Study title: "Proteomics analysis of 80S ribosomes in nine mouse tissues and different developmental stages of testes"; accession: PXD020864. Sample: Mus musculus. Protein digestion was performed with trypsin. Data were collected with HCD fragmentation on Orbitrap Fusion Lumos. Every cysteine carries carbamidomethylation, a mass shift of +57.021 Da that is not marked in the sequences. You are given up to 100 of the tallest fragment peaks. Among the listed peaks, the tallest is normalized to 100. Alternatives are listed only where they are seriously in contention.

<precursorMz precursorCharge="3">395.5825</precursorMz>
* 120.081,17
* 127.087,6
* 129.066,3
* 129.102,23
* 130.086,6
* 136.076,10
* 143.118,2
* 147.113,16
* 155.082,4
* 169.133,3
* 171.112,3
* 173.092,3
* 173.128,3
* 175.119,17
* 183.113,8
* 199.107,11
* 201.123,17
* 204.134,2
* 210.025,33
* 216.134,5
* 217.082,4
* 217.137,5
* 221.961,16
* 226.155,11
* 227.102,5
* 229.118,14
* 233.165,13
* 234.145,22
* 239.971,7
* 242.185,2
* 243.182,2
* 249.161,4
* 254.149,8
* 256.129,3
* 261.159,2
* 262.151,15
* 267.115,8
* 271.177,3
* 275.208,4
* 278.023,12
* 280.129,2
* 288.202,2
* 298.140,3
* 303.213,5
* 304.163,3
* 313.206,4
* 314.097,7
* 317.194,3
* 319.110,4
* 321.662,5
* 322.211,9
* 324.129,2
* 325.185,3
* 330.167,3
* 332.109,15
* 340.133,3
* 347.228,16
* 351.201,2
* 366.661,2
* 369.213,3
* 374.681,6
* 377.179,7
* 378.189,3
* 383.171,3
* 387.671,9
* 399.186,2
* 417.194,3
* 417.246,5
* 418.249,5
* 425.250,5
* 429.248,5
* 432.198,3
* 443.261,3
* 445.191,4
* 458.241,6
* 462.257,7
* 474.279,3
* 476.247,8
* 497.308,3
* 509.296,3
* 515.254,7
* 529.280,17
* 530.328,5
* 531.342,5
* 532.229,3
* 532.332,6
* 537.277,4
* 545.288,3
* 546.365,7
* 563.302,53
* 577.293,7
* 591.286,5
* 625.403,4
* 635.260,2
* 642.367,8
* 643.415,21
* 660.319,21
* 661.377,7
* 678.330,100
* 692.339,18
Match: K(carb)VATVPGTLKK
Match confidence: less likely, 30%
Also possible: (carb)-KVATVPGTLKK (less likely, 10%); none of these (about even, 60%)
Neutral mass: 1183.726 Da
What each peak is (first sequence): y1 (147.113), y2 (275.208), y5 (546.365), y6 (643.415), y6(2+) (322.211), b2 (271.177), b4 (443.261), y1-H2O (129.102), y1-NH3 (130.086), y6-H2O (625.403), y6-H2O(2+) (313.206), b2-NH3 (254.149), b2-H2O(2+) (127.087), b3-NH3 (325.185), b4-H2O (425.250), a2 (243.182)